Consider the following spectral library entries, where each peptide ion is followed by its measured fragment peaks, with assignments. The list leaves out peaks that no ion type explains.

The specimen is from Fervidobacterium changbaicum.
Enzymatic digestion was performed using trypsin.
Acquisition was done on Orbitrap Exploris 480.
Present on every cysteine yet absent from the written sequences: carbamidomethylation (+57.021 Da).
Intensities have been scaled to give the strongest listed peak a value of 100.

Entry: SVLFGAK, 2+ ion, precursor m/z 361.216
{120.081, 100.0} imm F
{129.102, 13.2} y1-H2O
{130.086, 7.6} y1-NH3
{147.113, 13.6} y1
{159.113, 53.5} a2
{187.108, 9.4} b2
{201.124, 2.1} y2-NH3
{205.097, 1.8} internal FG
{218.150, 2.6} y2
{233.165, 3.8} internal LF-CO
{261.162, 1.7} internal LF
{275.171, 13.0} y3
{318.182, 4.8} internal LFG
{422.239, 11.4} y4
{535.324, 17.6} y5
Estimated probability: 95%

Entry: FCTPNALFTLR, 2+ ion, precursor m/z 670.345
{120.080, 65.7} imm F
{133.042, 7.5} imm C(cam)
{171.112, 8.7} internal TP-CO
{175.119, 15.3} y1
{199.106, 5.3} internal TP
{215.139, 7.8} internal TL
{280.112, 11.1} a2
{308.106, 22.6} b2
{389.248, 6.1} y3
{409.156, 5.4} b3
{457.761, 4.7} y8-NH3++
{466.270, 17.5} y8++
{507.789, 9.1} y9-H2O++
{536.319, 13.4} y4
{649.406, 9.7} y5
{720.438, 17.2} y6
{834.482, 12.0} y7
{931.531, 100.0} y8
{1032.580, 43.6} y9
{1192.631, 4.9} y10
Estimated probability: 99%

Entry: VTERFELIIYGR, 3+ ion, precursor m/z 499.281
{120.081, 100.0} imm F
{136.076, 35.0} imm Y
{158.093, 10.0} y1-NH3
{173.128, 13.8} a2
{175.119, 16.6} y1
{201.125, 7.6} b2
{215.114, 8.6} y2-NH3
{221.094, 7.7} internal YG
{232.141, 10.8} y2
{395.205, 37.1} y3
{486.262, 6.7} b4
{508.288, 44.1} y4
{621.369, 17.5} y5
{624.330, 11.4} b10-NH3++
{648.355, 12.1} y10++
{698.886, 57.5} y11++
{762.373, 35.9} b6
{875.458, 34.8} b7
{960.555, 10.2} a8
{988.547, 12.5} b8
Estimated probability: 99%